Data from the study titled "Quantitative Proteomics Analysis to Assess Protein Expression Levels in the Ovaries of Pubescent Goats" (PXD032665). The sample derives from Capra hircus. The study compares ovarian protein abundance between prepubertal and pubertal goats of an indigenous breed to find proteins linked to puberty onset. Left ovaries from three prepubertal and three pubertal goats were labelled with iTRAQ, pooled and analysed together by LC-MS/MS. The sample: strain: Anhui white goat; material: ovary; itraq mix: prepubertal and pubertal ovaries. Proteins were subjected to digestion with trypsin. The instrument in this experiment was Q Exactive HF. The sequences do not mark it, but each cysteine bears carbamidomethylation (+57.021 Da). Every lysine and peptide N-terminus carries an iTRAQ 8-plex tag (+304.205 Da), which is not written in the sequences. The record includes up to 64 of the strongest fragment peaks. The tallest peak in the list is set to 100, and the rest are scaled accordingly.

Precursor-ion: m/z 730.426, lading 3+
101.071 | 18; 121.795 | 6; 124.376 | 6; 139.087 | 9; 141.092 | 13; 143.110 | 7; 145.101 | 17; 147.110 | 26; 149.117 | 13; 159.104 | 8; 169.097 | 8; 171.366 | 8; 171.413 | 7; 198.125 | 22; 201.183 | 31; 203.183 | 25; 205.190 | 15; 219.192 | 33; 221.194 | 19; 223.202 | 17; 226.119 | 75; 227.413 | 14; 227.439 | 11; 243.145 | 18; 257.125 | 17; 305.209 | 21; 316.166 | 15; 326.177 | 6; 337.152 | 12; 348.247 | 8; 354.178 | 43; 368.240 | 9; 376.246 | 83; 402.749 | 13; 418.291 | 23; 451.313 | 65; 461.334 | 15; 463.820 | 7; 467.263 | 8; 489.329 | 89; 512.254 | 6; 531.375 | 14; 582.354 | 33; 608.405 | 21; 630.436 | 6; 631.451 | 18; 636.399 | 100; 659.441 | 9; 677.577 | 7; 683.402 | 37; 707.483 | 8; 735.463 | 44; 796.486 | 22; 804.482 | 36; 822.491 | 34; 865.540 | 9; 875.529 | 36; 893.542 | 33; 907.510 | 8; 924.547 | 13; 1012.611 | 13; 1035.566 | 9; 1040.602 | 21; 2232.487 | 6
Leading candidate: ALFVSAFPQQLTMK - 99%
Modified residues: only the fixed ones; Chemical formula: C88[13C]14H165N23[15N]2O25S; Monoisotopic mass: 2188.2540 Da; Matched intensity: 62%; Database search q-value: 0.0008; Observed mass: 2188.256 Da
Peak annotations:
101.071 | 18 (Q immonium); 121.795 | 6 (?); 124.376 | 6 (?); 139.087 | 9 (?); 141.092 | 13 (?); 143.110 | 7 (?); 145.101 | 17 (?); 147.110 | 26 (?); 149.117 | 13 (?); 159.104 | 8 (?); 169.097 | 8 (?); 171.366 | 8 (?); 171.413 | 7 (?); 198.125 | 22 (?); 201.183 | 31 (?); 203.183 | 25 (?); 205.190 | 15 (?); 219.192 | 33 (?); 221.194 | 19 (?); 223.202 | 17 (?); 226.119 | 75 (internal PQ); 227.413 | 14 (?); 227.439 | 11 (?); 243.145 | 18 (?); 257.125 | 17 (internal QQ); 305.209 | 21 (intact tag); 316.166 | 15 (internal AFP); 326.177 | 6 (?); 337.152 | 12 (?); 348.247 | 8 (a1); 354.178 | 43 (?); 368.240 | 9 (?); 376.246 | 83 (b1); 402.749 | 13 (?); 418.291 | 23 (?); 451.313 | 65 (y1); 461.334 | 15 (a2); 463.820 | 7 (?); 467.263 | 8 (?); 489.329 | 89 (b2); 512.254 | 6 (?); 531.375 | 14 (?); 582.354 | 33 (y2); 608.405 | 21 (a3); 630.436 | 6 (?); 631.451 | 18 (?); 636.399 | 100 (b3); 659.441 | 9 (?); 677.577 | 7 (?); 683.402 | 37 (y3); 707.483 | 8 (?); 735.463 | 44 (b4); 796.486 | 22 (y4); 804.482 | 36 (b5-H2O); 822.491 | 34 (b5); 865.540 | 9 (a6); 875.529 | 36 (b6-H2O); 893.542 | 33 (b6); 907.510 | 8 (y13^2+); 924.547 | 13 (y5); 1012.611 | 13 (a7); 1035.566 | 9 (y6-NH3); 1040.602 | 21 (b7); 2232.487 | 6 (?)